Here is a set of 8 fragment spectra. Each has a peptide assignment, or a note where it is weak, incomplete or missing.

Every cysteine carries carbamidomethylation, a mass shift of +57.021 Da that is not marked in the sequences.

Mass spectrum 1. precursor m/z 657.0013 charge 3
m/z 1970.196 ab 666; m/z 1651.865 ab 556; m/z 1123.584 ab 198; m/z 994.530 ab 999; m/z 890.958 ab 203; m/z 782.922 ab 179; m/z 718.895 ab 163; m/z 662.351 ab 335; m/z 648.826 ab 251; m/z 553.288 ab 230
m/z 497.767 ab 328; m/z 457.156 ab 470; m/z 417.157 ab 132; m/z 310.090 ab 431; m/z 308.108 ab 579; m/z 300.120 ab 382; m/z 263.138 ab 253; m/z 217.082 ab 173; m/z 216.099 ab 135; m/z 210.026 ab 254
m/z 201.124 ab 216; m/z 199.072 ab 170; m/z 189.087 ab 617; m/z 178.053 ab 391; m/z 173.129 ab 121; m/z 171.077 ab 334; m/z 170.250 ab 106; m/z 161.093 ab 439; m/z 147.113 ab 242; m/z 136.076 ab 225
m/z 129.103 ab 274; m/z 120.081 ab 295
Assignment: TSESGALSLEPSHIGDLQK (confidence 0.90)
Modified residues: none; Backbone bonds with an ion: 8 of 18; Taxon: Homo sapiens; Neutral mass: 1967.982 Da
Ions assigned: {"y9": 994.530, "b2": 189.087, "y16": 1651.865, "a2": 161.093, "b3-H2O": 300.120, "y12++": 662.351, "b2-H2O": 171.077, "y9++": 497.767, "y1-H2O": 129.103, "y1": 147.113, "y10-H2O++": 553.288, "int(LS)": 201.124, "y17++": 890.958, "y10": 1123.584, "y15++": 782.922, "int(SE)": 217.082, "int(SE-H2O)": 199.072, "y13++": 718.895, "int(SGA)": 216.099, "int(LS-CO)": 173.129}

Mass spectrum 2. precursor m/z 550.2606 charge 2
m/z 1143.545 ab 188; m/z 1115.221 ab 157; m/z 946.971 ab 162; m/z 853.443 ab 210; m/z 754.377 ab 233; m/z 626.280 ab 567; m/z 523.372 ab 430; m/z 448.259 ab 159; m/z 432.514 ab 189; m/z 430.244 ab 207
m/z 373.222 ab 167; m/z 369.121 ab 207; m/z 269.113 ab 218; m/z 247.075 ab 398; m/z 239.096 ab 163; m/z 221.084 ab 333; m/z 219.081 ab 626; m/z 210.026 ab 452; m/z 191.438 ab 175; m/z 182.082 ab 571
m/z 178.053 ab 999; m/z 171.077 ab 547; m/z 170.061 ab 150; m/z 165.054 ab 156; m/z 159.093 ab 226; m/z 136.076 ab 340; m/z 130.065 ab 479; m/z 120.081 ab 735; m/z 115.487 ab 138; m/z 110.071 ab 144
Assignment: DMVKPPYSY (confidence 0.99)
Modified residues: none; Backbone bonds with an ion: 5 of 8; Taxon: Homo sapiens; Neutral mass: 1098.507 Da
Ions assigned: {"a2": 219.081, "y1": 182.082, "y5": 626.280, "b2": 247.075, "imm. Y": 136.076, "y6": 754.377, "y2": 269.113, "y7": 853.443}

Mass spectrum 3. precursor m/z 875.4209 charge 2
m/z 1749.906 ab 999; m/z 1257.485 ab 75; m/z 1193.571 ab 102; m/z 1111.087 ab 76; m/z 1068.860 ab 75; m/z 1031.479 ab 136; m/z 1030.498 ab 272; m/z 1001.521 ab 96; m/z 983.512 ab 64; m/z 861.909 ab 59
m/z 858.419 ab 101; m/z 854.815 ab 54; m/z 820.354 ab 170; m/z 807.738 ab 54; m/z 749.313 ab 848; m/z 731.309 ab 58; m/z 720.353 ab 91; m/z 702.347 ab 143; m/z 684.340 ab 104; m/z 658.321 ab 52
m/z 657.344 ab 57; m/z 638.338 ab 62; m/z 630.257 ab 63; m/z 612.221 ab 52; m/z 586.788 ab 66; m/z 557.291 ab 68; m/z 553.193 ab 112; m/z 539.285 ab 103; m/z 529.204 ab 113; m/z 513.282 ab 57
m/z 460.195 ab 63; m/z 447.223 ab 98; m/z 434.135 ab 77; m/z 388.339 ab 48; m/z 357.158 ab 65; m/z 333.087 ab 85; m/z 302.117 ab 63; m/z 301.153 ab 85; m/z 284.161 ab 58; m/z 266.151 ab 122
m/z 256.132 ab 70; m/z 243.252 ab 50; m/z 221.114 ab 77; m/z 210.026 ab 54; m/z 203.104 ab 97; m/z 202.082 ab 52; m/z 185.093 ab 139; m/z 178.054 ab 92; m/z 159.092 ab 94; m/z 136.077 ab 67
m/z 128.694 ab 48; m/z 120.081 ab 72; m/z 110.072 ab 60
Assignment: TTAPSVYPLAPVCGDTT (confidence 0.90)
Modified residues: only the fixed ones; Backbone bonds with an ion: 7 of 16; Neutral mass: 1748.827 Da
Ions assigned: {"y7": 749.313, "y10": 1030.498, "y8": 820.354, "b7-H2O": 702.347, "b2-H2O": 185.093, "int(PSV-H2O)": 266.151, "y5": 553.193, "b6-H2O": 539.285, "y11": 1193.571, "int(PSVY)": 447.223, "b2": 203.104, "b10": 1001.521, "b7": 720.353, "int(CGD)": 333.087, "y2": 221.114, "int(CGDT)": 434.135, "b3-H2O": 256.132, "b6": 557.291, "imm. Y": 136.077, "int(PVC)": 357.158, "b10-H2O": 983.512, "int(PVCGDT)": 630.257, "int(PLAPVC)": 638.338, "int(PSV)": 284.161, "y7-H2O": 731.309}

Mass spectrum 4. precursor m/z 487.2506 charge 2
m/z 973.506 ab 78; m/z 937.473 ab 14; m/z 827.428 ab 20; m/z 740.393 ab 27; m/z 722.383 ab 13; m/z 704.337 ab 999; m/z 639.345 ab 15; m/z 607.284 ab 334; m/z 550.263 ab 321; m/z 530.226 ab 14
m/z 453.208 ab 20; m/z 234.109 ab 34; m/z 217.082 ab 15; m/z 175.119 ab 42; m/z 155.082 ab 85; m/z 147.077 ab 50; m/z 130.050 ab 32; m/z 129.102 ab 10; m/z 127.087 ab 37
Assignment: KPANDITSQ (confidence 0.90)
Modified residues: none; Backbone bonds with an ion: 3 of 8; Neutral mass: 972.487 Da
Ions assigned: {"y1": 147.077, "y2": 234.109, "y1-NH3": 130.050, "b7": 740.393, "b8": 827.428, "y2-NH3": 217.082, "b6": 639.345, "b7-H2O": 722.383}

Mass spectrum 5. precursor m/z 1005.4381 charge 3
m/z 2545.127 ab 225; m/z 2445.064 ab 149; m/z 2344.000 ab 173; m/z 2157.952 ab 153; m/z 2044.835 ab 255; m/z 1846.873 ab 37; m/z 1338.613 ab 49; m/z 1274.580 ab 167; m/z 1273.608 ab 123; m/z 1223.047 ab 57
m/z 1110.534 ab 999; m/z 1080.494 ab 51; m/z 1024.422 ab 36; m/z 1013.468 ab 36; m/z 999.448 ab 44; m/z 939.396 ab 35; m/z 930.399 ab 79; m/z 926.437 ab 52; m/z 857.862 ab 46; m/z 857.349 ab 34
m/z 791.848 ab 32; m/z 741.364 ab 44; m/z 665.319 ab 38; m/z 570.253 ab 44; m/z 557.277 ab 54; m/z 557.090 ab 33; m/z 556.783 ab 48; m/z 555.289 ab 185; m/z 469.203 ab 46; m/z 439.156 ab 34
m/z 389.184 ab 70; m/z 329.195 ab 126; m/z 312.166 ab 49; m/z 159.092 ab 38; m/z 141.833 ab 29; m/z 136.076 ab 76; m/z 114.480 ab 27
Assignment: GGGPAETTWLGEGGGGDGYYPSGGAWPEPGR + a sodium ion in place of a proton (+21.982 Da) (site open) (confidence 0.40) / other (confidence 0.60)
Neutral mass: 3013.292 Da
Ions assigned: {"y11": 1110.534, "y21": 2044.835, "y5": 555.289, "y23": 2344.000, "y22": 2157.952, "y24": 2445.064, "y3": 329.195, "y12": 1273.608, "imm. Y": 136.076, "int(TTW)": 389.184, "y24++": 1223.047, "y9": 926.437, "y3-NH3": 312.166, "b6": 469.203, "y6": 741.364, "prec-H2O+++": 999.448, "b7": 570.253, "imm. W": 159.092, "y10": 1013.468}

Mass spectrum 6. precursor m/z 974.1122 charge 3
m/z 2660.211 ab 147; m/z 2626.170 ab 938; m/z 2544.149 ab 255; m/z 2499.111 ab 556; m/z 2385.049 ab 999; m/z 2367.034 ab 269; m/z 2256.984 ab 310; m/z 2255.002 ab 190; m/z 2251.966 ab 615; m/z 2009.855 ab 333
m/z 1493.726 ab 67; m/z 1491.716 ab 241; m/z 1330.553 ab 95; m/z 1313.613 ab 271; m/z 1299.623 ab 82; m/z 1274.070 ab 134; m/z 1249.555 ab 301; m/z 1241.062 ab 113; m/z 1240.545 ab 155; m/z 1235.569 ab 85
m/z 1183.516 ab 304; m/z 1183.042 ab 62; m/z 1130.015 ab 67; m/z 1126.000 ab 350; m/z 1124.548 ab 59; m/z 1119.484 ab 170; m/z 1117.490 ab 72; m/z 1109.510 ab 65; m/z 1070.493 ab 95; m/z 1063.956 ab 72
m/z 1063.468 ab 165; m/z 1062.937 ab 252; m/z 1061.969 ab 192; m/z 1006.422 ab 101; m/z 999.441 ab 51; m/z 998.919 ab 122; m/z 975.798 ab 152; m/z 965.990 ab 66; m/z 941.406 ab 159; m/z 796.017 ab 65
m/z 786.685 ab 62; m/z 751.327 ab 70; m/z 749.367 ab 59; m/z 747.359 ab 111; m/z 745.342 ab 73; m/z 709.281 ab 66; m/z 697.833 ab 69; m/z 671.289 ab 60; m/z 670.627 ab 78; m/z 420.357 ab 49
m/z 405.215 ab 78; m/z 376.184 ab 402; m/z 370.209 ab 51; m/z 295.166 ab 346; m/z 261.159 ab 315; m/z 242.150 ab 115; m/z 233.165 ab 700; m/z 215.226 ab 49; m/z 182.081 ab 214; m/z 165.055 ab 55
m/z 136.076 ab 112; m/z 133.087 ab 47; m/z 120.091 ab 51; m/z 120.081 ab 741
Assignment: FLEPFDIDDHQQVHCPYDQLQIY (confidence 0.80) / other (confidence 0.20)
Neutral mass: 2919.315 Da
Ions assigned: {"b19": 2385.049, "b21": 2626.170, "imm. F": 120.081, "a2": 233.165, "y2": 295.166, "b2": 261.159, "b18": 2256.984, "b20++": 1249.555, "b21++": 1313.613, "b19-H2O": 2367.034, "y1": 182.081, "b15++": 941.406, "b20-H2O++": 1240.545, "y21": 2660.211, "int(QL)": 242.150, "b20-NH3++": 1241.062, "imm. Y": 136.076, "y3-H2O": 405.215, "int(QLQ)": 370.209}

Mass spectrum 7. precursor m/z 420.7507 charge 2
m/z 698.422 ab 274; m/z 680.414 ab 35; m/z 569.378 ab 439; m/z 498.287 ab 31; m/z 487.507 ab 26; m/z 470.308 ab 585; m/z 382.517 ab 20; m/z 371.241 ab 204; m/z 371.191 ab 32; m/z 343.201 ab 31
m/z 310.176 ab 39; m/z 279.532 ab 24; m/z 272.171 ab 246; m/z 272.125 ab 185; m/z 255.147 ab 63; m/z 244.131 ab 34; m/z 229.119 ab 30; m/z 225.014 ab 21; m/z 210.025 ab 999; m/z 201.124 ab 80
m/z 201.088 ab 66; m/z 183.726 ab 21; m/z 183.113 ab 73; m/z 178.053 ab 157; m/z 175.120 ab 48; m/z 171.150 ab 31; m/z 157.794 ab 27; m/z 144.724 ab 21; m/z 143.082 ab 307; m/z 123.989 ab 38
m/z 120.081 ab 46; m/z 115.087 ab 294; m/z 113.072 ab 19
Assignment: AAEVVVPR (confidence 0.99)
Modified residues: none; Backbone bonds with an ion: 6 of 7; Taxon: Homo sapiens; Neutral mass: 839.487 Da
Ions assigned: {"y4": 470.308, "y5": 569.378, "b2": 143.082, "a2": 115.087, "y6": 698.422, "y2": 272.171, "y3": 371.241, "b3": 272.125, "int(EV-CO)": 201.124, "int(AE)": 201.088, "y2-NH3": 255.147, "y1": 175.120, "y6-H2O": 680.414, "a3": 244.131, "b4": 371.191, "a4": 343.201, "int(EV)": 229.119}

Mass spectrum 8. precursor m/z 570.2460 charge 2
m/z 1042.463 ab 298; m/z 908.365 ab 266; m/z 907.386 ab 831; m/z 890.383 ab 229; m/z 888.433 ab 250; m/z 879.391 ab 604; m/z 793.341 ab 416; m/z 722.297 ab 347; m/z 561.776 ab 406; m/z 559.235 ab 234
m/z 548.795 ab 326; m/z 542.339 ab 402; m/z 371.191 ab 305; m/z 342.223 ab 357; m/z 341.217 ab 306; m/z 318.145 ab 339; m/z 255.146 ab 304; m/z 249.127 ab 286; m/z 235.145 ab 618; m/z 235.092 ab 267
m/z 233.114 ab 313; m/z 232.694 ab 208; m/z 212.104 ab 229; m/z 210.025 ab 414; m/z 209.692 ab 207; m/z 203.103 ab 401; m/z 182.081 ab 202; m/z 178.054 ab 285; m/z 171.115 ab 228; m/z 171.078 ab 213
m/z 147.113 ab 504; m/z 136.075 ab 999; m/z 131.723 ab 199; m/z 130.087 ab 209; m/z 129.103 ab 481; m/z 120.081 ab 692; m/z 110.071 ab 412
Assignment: KGEDEYANVD (confidence 0.80) / other (confidence 0.20)
Neutral mass: 1138.477 Da
Ions assigned: {"imm. Y": 136.075, "b8": 907.386, "a8": 879.391, "b7": 793.341, "b6": 722.297, "y2": 233.114, "b5": 559.235}

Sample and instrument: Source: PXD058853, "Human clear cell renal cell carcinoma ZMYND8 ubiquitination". Sample origin: Homo sapiens. The digest was prepared with trypsin. The spectra were recorded on LTQ Orbitrap Elite. The software merged each recognised isotope cluster into one peak at charge 1.